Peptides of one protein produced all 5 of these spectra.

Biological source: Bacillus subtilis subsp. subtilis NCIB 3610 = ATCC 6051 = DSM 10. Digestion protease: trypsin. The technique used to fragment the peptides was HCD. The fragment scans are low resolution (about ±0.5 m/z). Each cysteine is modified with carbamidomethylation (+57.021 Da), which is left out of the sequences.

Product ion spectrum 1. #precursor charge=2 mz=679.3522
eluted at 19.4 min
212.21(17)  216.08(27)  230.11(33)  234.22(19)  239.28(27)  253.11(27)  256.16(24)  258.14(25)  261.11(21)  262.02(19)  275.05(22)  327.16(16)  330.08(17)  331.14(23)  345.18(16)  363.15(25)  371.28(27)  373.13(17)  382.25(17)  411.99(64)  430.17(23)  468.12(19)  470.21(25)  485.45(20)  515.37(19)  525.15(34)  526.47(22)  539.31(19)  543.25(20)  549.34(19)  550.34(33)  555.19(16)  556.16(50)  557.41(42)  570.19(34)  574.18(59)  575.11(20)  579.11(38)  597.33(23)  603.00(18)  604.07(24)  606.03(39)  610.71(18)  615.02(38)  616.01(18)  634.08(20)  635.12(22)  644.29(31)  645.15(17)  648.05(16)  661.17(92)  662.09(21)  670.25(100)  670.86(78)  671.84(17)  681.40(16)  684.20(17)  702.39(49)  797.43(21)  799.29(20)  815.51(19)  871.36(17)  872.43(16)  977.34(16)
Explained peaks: 670.25 -> precursor-H2O++, 411.99 -> b5-H2O, 574.18 -> y5, 702.39 -> y6, 615.02 -> y12++, 525.15 -> b6-H2O, 230.11 -> a3, 216.08 -> y2-H2O, 258.14 -> b3, 363.15 -> y3, 430.17 -> b5, 797.43 -> y7-H2O, 575.11 -> y5 isotope, 543.25 -> b6, 815.51 -> y7, 234.22 -> y2, 345.18 -> y3-H2O
Peptide: EAGGDLIKPNESK (99%)

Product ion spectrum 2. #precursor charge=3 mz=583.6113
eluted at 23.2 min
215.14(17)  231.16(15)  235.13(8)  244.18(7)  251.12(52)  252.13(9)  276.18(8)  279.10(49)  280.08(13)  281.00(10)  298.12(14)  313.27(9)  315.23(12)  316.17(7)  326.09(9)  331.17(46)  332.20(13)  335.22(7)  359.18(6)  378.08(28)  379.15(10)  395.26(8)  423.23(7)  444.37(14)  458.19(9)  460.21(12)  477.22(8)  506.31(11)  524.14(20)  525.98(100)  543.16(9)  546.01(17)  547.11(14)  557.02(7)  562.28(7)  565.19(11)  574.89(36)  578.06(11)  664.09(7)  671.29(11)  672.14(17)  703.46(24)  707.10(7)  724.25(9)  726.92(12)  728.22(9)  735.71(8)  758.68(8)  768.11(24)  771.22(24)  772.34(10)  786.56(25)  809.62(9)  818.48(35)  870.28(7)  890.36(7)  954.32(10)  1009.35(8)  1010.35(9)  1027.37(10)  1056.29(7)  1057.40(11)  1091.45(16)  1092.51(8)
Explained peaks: 818.48 -> y13++, 703.46 -> y11++, 768.11 -> y12++, 524.14 -> y4, 215.14 -> b2, 546.01 -> y13+++ or y9++, 1091.45 -> y9, 506.31 -> y4-H2O or y12-H2O+++, 954.32 -> y8, 724.25 -> y6, 326.09 -> b3-H2O, 276.18 -> y2, 1092.51 -> y9 isotope, 557.02 -> b9++, 664.09 -> b11++, 423.23 -> y3
Peptide: LTEWKHDDSITM[+15.9949]EK (99%)

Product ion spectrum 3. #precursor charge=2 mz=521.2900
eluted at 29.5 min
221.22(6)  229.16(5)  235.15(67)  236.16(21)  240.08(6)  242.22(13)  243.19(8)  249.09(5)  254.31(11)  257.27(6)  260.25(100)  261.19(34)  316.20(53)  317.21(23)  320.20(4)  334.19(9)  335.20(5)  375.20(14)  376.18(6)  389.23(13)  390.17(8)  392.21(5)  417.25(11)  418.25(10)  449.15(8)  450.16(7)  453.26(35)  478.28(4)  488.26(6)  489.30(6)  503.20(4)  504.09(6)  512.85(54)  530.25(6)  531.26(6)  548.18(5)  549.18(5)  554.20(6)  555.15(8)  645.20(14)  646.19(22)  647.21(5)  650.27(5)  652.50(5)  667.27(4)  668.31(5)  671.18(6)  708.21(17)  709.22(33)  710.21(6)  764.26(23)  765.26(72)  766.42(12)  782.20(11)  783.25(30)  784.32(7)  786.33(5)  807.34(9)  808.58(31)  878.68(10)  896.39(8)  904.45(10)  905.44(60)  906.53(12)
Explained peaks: 260.25 -> y2, 235.15 -> b2, 316.20 -> b3-H2O, 764.26 -> b7-H2O, 708.21 -> y6, 375.20 -> y3, 242.22 -> y2-H2O, 782.20 -> b7, 904.45 -> y8, 334.19 -> b3, 807.34 -> y7, 554.20 -> b5, 488.26 -> y4, 667.27 -> b6
Peptide: HPVGYIDLK (99%)

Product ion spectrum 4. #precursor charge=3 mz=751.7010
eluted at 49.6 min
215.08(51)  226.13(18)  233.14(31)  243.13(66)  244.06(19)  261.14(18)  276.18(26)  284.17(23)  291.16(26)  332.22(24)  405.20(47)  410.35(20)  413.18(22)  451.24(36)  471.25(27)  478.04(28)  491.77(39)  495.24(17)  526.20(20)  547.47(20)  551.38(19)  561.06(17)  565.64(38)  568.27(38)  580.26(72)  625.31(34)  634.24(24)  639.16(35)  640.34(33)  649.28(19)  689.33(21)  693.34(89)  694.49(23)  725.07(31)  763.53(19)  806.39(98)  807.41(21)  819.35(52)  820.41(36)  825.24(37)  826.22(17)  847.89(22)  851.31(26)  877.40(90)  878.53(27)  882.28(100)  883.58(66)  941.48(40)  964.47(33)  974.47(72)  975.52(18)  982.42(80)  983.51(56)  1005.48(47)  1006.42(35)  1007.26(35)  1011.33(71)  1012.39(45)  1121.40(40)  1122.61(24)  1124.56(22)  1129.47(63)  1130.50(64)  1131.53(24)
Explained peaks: 882.28 -> y9, 982.42 -> b10, 1011.33 -> y10, 1129.47 -> b11, 983.51 -> b10 isotope, 819.35 -> b9, 405.20 -> y4, 1012.39 -> y10 isotope, 491.77 -> b10++, 568.27 -> y5, 565.64 -> b11++, 825.24 -> y8, 639.16 -> y6, 291.16 -> y3, 1124.56 -> y11, 413.18 -> b5-H2O or y8++, 410.35 -> b9++, 649.28 -> b7, 826.22 -> y8 isotope
Peptide: KGASSAFLGYFIEGGEAYNSGK (99%)

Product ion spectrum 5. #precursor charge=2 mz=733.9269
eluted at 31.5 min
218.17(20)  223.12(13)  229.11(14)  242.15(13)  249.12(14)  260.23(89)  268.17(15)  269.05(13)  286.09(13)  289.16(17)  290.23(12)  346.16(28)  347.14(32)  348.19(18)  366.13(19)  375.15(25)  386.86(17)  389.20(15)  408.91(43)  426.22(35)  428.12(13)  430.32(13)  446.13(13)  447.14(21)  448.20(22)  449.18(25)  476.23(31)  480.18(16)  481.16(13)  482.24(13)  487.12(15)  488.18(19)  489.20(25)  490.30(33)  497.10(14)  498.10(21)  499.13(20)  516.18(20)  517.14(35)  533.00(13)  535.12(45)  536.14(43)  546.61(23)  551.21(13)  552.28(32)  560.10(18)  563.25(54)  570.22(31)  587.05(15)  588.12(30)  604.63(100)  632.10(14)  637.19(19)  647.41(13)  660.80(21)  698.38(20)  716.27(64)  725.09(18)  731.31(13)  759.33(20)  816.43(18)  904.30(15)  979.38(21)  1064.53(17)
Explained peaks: 260.23 -> y2, 563.25 -> b5, 408.91 -> b8++, 426.22 -> b4, 490.30 -> b9++, 375.15 -> y3, 979.38 -> b9, 759.33 -> b7, 488.18 -> y4, 725.09 -> precursor-H2O++, 816.43 -> b8, 904.30 -> y8, 242.15 -> a3 or y2-H2O
Peptide: GIVRHPVGYIDLK (99%)

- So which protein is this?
  Dipeptide-binding protein DppE (dppE, P26906).

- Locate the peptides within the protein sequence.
  KGASSAFLGYFIEGGEAYNSGK (137-158), LTEWKHDDSITMEK (223-236), EAGGDLIKPNESK (358-370), GIVRHPVGYIDLK (526-538), HPVGYIDLK (530-538).

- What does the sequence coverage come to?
  A total of 62 of 543 residues (11%).